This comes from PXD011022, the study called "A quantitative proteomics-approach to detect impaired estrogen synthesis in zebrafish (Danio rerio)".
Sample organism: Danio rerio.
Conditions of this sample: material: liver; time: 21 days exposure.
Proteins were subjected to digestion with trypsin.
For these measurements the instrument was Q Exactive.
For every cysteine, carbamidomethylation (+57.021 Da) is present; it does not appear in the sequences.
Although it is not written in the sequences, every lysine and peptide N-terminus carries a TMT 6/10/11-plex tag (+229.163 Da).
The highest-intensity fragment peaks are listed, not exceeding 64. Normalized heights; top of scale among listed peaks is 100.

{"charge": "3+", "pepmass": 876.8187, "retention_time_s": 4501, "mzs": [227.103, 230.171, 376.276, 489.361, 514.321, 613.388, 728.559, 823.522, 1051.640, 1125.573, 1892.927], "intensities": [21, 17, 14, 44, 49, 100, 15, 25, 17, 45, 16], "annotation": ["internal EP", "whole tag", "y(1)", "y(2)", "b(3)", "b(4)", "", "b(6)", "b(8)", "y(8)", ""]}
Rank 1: NGLVPIVEPEILPDGDHDLK, probability 90%
Chemical formula: C113[13C]8H196N26[15N]2O36; Mass error: -8.9 ppm; Cleavages seen: 7 of 19; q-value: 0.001; From protein: Fructose-bisphosphate aldolase B (aldob, Q8JH71); Protein positions: 181-200; Organism: Danio rerio; Neutral mass: 2627.434 Da; Specificity: one end was not made by the enzyme; Order not shown by the fragments: N1-L3, P5-I6, V7-E8, P9-L12, P13-D18